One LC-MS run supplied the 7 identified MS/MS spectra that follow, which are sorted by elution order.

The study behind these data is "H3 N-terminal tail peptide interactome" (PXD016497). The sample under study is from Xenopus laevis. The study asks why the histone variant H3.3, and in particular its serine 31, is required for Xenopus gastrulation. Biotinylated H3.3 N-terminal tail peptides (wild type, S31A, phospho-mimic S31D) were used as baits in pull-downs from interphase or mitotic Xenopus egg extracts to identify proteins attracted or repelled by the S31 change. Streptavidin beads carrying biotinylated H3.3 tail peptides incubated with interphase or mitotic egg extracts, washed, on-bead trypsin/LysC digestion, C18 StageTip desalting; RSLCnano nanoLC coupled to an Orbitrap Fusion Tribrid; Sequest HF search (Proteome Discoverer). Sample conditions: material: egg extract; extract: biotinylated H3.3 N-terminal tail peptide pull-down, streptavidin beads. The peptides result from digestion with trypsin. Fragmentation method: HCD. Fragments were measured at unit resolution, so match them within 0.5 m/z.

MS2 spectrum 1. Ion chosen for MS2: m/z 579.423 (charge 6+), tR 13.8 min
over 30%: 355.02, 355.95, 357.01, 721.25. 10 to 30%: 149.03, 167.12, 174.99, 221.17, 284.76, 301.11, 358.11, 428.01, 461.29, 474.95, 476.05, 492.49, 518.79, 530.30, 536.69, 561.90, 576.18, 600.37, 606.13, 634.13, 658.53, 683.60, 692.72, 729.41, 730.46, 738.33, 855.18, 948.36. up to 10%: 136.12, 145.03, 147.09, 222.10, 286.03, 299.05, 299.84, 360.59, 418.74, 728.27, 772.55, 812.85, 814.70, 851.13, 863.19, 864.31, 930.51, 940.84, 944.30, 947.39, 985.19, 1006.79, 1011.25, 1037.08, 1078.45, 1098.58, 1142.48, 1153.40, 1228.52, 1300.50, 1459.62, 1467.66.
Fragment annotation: 174.99 y1 +R, 600.37 y6, 728.27 y7 +Q, 1153.40 y12, 738.33 y15++ +GQH, 863.19 y17++ +SY, 576.18 y17+++, 634.13 y19+++ +SS, 145.03 b2 +SG, 947.39 b9, 1228.52 b12 +HGS, 658.53 b13++ +S, 1459.62 b15 +SG, 730.46 b15++, 1078.45 y11-H2O, 930.51 b9-NH3, 136.12 imm(Y)
Candidate sequences:
* SGQSSRSEQHGSSSGLSSSYGQHGSGSHQSSGHGR | 90%
Formula: C134H207N53O57
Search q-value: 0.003
Order taken from the database: S1-G2, Q3-Q9, H10-S12, S14-G15, S19-Y20, G21-H23, G24-H28, S30-G34

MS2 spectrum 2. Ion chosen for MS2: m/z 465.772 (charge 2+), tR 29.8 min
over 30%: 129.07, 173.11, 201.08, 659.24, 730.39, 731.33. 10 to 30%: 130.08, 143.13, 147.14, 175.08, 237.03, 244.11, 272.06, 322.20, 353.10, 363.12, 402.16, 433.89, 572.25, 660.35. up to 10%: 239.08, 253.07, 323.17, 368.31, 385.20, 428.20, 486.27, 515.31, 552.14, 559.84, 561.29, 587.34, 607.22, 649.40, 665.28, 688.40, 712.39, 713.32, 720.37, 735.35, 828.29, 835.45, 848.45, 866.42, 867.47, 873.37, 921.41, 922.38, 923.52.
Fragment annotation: 175.08 y1 +R, 402.16 y3 +IN, 515.31 y4 +I, 572.25 y5 +G, 659.24 y6 +S, 730.39 y7 +A, 201.08 b2 +SL, 272.06 b3 +A, 385.20 y3-NH3, 712.39 y7-H2O, 173.11 a2, 244.11 a3, 660.35 y6 iso1, 731.33 y7 iso1
Candidate sequences:
* SLASGIINR | 99%
Formula: C39H71N13O13
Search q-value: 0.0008
Order taken from the database: S1-L2, I7-N8

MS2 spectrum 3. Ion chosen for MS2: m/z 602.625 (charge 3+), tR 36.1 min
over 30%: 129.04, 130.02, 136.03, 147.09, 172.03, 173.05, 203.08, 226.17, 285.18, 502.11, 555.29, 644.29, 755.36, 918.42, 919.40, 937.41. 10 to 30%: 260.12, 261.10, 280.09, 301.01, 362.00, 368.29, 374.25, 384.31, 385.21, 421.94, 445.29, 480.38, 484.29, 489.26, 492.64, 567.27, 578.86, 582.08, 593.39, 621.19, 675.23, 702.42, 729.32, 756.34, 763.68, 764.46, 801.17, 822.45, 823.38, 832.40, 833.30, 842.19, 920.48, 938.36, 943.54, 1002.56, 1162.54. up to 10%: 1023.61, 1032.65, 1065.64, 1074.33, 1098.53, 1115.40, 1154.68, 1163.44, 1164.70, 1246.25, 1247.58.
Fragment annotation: 147.09 y1 +K, 260.12 y2 +L, 374.25 y3 +N, 675.23 y5 +DW, 822.45 y6 +F, 937.41 y7 +D, 1065.64 y8 +K, 1162.54 y9 +P, 582.08 y9++, 763.68 y12++ +SYN, 832.40 y13++ +H, 555.29 y13+++, 280.09 b3 +AAH, 644.29 b6 +SYN, 492.64 b9++ +PKD, 129.04 y1-H2O, 136.03 imm(Y), 823.38 y6 iso1, 938.36 y7 iso1, 1163.44 y9 iso1
Candidate sequences:
* AAHSYNPKDFDWNLK | 99%
Formula: C83H116N22O24
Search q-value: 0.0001
Order taken from the database: S4-N6, D11-W12

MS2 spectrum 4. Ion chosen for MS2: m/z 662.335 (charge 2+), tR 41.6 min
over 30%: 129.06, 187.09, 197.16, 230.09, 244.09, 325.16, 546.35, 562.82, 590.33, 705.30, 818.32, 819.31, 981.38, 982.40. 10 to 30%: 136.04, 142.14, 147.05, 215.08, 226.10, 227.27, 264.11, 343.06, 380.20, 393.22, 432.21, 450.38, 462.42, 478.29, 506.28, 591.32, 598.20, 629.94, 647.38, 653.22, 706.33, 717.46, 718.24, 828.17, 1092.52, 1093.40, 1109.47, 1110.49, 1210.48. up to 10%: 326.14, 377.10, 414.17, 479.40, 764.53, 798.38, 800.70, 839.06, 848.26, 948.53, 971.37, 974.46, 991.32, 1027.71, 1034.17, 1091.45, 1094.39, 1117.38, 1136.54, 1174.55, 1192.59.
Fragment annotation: 147.05 y1 +K, 244.09 y2 +P, 432.21 y4 +GM, 590.33 y6 +SA, 705.30 y7 +D, 818.32 y8 +L, 981.38 y9 +Y, 1109.47 y10 +Q, 1210.48 y11 +T, 215.08 b2 +LT, 343.06 b3 +Q, 506.28 b4 +Y, 129.06 y1-H2O, 226.10 y2-H2O, 414.17 y4-H2O, 1091.45 y10-H2O, 1092.52 y10-NH3, 1192.59 y11-H2O, 197.16 b2-H2O, 325.16 b3-H2O, 187.09 a2, 478.29 a4, 653.22 precursor-H2O++, 136.04 imm(Y), 706.33 y7 iso1, 819.31 y8 iso1, 982.40 y9 iso1, 1093.40 y10-NH3 iso1, 1110.49 y10 iso1
Candidate sequences:
* LTQYLDSAGMPK | 99%
Formula: C58H94N14O19S
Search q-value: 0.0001
Order taken from the database: S7-A8, G9-M10

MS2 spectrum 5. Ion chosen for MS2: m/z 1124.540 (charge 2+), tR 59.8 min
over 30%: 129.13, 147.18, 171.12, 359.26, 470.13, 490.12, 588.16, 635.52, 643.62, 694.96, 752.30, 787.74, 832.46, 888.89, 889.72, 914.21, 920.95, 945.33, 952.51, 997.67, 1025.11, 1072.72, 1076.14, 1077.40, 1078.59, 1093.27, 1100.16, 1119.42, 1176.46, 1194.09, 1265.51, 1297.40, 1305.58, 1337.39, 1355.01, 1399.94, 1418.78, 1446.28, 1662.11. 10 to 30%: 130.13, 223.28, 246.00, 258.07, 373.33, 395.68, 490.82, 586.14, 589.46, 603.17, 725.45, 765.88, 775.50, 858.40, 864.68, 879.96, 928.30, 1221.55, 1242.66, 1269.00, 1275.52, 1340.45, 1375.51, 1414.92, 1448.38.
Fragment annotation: 147.18 y1 +K, 246.00 y2 +V, 1072.72 y9, 586.14 y10++ +V, 725.45 y12++ +DY, 588.16 b5, 914.21 b8 +PND, 1077.40 b9 +Y, 1176.46 b10 +V, 1305.58 b11 +E, 832.46 b14++ +QDD, 129.13 y1-H2O, 359.26 y3 or b3, 888.89 b15++ or y15++, 945.33 y16++ or b16++
Candidate sequences:
* SRDNDPNDYVEQDDILIVK | 99%
Formula: C95H150N26O37
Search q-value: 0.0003
Order taken from the database: S1-D5, P6-N7, Q12-D14

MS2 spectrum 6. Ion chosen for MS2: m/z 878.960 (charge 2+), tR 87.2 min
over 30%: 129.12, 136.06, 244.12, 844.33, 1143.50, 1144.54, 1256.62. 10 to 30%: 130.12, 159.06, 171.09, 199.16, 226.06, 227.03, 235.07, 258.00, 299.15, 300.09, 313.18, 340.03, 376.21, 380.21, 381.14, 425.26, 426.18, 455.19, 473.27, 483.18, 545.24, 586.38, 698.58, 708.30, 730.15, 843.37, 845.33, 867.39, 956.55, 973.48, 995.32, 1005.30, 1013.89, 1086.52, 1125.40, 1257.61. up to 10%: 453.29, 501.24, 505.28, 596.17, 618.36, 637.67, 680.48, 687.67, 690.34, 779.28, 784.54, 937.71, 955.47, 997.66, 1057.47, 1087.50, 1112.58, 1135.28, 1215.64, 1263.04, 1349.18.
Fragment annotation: 376.21 y3 +TQK, 505.28 y4 +E, 618.36 y5 +L, 844.33 y7 +PE, 973.48 y8 +E, 1086.52 y9 +L, 1143.50 y10 +G, 1256.62 y11 +L, 171.09 b2 +GL, 501.24 b5 +GSW, 129.12 y1-H2O, 955.47 y8-H2O, 483.18 b5-H2O, 473.27 a5, 586.38 a6, 159.06 imm(W), 845.33 y7 iso1, 1087.50 y9 iso1, 1144.54 y10 iso1, 1257.61 y11 iso1
Candidate sequences:
* GLGSWLGLEPELETQK | 99%
Formula: C79H125N19O26
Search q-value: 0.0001
Order taken from the database: G1-L2, G3-W5, P10-E11, T14-K16

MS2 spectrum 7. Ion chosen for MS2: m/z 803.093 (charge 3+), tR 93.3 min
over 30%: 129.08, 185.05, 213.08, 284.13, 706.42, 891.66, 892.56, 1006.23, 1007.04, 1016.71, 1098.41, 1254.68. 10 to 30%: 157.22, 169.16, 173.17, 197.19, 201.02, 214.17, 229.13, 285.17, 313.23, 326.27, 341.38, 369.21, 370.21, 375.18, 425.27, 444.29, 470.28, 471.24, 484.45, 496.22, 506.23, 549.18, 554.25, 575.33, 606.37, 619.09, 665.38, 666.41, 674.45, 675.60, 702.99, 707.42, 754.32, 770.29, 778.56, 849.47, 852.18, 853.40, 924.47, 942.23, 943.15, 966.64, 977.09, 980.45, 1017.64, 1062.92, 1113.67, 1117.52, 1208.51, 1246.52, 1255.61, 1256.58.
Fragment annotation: 375.18 y3 +LSR, 706.42 y6 +PSF, 853.40 y7 +F, 1117.52 y9 +TY, 1254.68 y10 +H, 778.56 y13++ +STL, 891.66 y15++ +PE, 942.23 y16++ +T, 1006.23 y18++ +GA, 1098.41 y20++ +AL, 213.08 b2 +VL, 284.13 b3 +A, 185.05 a2, 369.21 a4, 1016.71 b19++ or y8, 1255.61 y10 iso1
Candidate sequences:
* VLALGATPESTLHTYFPSFLSR | 99%
Formula: C112H171N27O32
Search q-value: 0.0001
Order taken from the database: V1-L2, G5-A6, P8-E9, S10-L12, T14-Y15, P17-F19, L20-R22